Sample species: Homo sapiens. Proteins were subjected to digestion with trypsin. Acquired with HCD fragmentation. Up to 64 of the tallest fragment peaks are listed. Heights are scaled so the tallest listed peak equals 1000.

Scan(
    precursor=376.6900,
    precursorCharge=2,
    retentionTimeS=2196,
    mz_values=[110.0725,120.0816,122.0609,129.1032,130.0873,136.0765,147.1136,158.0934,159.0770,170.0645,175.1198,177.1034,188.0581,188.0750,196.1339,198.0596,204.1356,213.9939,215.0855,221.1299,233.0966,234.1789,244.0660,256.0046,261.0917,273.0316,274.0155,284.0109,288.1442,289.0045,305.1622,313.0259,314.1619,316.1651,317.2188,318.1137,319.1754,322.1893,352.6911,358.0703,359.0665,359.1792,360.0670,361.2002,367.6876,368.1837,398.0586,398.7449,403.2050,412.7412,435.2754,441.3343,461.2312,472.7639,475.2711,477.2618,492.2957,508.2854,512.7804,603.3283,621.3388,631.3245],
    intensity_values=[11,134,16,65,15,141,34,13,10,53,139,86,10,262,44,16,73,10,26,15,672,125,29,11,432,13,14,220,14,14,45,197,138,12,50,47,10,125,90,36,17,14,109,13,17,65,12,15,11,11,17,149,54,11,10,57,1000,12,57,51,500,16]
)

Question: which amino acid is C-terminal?
It is arginine (R).

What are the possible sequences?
{"MEGLFR": "probable"}

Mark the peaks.
ion	m/z
y1	175.1198
y2	322.1893
y3	435.2754
y4	492.2957
y5	621.3388
b2	261.0917
b3	318.1137
y1-NH3	158.0934
y2-NH3	305.1622
y4-NH3	475.2711
y5-H2O	603.3283
a2	233.0966
p-H2O^2	367.6876
p-NH3^2	368.1837
imm F	120.0816

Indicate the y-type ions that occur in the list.
y1, y2, y3, y4 and y5.

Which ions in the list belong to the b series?
b2 and b3.